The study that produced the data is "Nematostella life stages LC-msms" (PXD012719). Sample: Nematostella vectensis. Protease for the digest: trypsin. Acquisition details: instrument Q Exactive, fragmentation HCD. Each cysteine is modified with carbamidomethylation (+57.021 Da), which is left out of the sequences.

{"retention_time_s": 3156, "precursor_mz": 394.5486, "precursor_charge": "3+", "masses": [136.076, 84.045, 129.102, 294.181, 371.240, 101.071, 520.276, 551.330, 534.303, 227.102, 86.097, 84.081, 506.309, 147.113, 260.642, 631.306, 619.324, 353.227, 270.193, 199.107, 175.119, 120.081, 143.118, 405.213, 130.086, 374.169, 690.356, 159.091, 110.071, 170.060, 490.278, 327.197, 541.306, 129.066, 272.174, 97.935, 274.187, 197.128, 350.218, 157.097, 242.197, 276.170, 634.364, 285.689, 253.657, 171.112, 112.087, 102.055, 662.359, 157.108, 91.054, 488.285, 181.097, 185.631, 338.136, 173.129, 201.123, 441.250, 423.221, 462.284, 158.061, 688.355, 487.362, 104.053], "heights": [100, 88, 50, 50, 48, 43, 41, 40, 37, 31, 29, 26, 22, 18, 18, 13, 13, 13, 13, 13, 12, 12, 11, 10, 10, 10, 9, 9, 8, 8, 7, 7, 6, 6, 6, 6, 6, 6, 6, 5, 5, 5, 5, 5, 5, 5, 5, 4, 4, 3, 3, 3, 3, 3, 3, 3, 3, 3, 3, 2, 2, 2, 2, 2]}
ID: RITYQPEFK - confident
PTMs: none; Monoisotopic mass: 1180.6241 Da; Intensity explained: 77%; Cleavages seen: 7 of 8; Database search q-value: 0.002; Protein's organism: Nematostella vectensis; Observed mass: 1180.624 Da; Cleavage: one end was not made by the enzyme; Residues whose order the peaks leave open: R1-I2
Fragment annotation: Imm-E-H2O = 84.045 | Imm-K-NH3 = 84.081 | Imm-L/I = 86.097 | Imm-Q = 101.071 | Imm-E = 102.055 | Imm-R-NH3 = 112.087 | Imm-F = 120.081 | y(1)-H2O = 129.102 | y(1)-NH3 = 130.086 | Imm-Y = 136.076 | y(1) = 147.113 | PE-CO internal = 199.107 | PE internal = 227.102 | a(2) = 242.197 | y(4)²⁺ = 260.642 | b(2) = 270.193 | y(2)-H2O = 276.170 | y(2) = 294.181 | b(3)-H2O = 353.227 | b(3) = 371.240 | PEF internal = 374.169 | y(3)-H2O = 405.213 | y(3) = 423.221 | a(4) = 506.309 | y(4) = 520.276 | b(4) = 534.303 | y(5)-NH3 = 631.306 | a(5) = 634.364 | b(5) = 662.359